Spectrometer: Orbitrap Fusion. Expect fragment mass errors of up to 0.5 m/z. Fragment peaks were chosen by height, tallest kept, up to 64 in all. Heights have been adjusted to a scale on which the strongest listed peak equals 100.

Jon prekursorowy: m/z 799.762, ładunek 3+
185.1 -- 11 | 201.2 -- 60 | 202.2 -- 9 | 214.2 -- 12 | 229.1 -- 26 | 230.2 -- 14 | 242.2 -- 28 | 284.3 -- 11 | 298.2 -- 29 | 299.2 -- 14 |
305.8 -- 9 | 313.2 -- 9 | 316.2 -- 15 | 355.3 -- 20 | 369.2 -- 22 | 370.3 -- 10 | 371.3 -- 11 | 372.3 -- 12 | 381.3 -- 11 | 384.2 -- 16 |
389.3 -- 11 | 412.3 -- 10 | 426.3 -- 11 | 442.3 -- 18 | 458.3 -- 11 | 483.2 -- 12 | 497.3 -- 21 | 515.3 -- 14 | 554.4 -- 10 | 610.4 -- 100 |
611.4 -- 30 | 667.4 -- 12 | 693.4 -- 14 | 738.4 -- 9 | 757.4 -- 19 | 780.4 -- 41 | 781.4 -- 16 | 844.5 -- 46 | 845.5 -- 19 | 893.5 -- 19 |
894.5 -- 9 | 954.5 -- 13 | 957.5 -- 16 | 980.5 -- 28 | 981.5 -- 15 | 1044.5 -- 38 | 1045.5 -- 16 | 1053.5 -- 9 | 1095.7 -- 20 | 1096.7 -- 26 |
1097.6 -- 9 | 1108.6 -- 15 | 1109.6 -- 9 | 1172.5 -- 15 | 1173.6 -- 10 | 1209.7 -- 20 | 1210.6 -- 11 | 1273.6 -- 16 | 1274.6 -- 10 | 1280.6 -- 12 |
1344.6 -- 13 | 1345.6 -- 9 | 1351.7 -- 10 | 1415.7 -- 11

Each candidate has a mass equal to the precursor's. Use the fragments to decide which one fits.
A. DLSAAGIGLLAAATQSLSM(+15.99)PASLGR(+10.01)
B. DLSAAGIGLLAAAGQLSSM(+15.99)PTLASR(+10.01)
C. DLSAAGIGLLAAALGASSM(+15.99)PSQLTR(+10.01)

It is A, DLSAAGIGLLAAATQSLSM(+15.99)PASLGR(+10.01). b and y ions matched to peaks: 19 for A, 9 for B and 9 for C.

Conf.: confident
Fragment assignments: y6 610.4; a2 201.2; y8 844.5; b9-H2O 780.4; y10 1044.5; y6 isotope 611.4; b3-H2O 298.2; y2 242.2; b2 229.1; b4-H2O 369.2; b6-H2O 497.3; y3 355.3; b10-H2O 893.5; y8 isotope 845.5; y7 757.4; y4 442.3; y12 1273.6; b9-H2O isotope 781.4; y10 isotope 1045.5; y9 957.5; y11 1172.5; b3 316.2; b6 515.3; y13 1344.6; b8-H2O 667.4; b5 458.3; y1 185.1; y14 1415.7; y12 isotope 1274.6; y11 isotope 1173.6; y13 isotope 1345.6; b12 1053.5